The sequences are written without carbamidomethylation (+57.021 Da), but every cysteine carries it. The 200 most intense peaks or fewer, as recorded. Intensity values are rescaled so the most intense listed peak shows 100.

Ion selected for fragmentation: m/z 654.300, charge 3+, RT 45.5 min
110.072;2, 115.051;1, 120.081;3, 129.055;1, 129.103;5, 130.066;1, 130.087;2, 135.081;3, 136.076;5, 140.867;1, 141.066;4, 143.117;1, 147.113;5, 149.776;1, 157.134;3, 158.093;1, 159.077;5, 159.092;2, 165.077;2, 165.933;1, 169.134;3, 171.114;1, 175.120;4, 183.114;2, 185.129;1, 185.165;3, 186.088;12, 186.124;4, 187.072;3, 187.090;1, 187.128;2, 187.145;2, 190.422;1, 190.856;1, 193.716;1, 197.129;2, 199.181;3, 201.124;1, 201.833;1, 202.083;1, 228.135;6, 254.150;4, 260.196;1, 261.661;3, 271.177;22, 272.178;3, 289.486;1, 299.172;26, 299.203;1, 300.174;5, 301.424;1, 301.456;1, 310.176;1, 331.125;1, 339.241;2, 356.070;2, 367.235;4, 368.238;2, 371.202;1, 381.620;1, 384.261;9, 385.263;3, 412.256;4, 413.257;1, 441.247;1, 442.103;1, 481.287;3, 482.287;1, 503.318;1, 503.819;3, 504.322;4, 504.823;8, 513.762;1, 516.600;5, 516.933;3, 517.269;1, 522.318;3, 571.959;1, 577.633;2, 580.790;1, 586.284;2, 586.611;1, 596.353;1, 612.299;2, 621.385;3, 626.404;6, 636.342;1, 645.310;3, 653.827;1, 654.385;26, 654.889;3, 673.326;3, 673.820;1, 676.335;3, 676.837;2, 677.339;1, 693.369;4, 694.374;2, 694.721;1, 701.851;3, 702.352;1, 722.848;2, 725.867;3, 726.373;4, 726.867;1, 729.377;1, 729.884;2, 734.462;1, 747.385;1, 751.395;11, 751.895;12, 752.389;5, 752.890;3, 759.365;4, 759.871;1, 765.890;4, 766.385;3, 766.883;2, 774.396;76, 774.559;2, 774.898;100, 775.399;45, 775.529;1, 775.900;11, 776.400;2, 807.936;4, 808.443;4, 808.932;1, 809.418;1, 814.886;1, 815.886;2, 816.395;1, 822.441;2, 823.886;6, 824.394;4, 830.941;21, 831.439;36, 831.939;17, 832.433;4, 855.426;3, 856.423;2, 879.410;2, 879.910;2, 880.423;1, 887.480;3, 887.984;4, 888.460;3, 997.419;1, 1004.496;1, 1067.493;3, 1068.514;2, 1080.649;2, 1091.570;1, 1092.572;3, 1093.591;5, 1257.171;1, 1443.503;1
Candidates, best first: {"DAQEDIERPCPPGWYK": "90%"}
Modifications: only the fixed ones; Elemental formula: C86H125N23O28S; Calculated mass: 1959.8785 Da; Intensity explained: 8%; Backbone bonds with an ion: 9 of 15; Source protein: Sodium channel protein type 4 subunit alpha B (scn4ab, Q20JQ7); Taxon: Danio rerio; Residues whose order the peaks leave open: D1-A2, R8-C10, P11-W14
What each peak is:
mz,ion
823.886,y13++
129.103,y1-H2O
147.113,y1
159.077,a2
136.076,Imm-Y
824.394,y13++ M+1
759.365,y12++
187.072,b2
645.310,y10++
701.851,y11++
159.092,Imm-W
879.910,y14-NH3++ M+1
130.087,y1-NH3
879.410,y14-NH3++
747.385,y6
814.886,y13-H2O++
759.871,y12++ M+1
580.790,y9++
310.176,y2
702.352,y11++ M+1

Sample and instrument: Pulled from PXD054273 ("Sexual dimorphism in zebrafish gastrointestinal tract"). Species sampled: Danio rerio. Digestion enzyme: trypsin. Peptides were fragmented with HCD and the spectra were recorded on Q Exactive HF.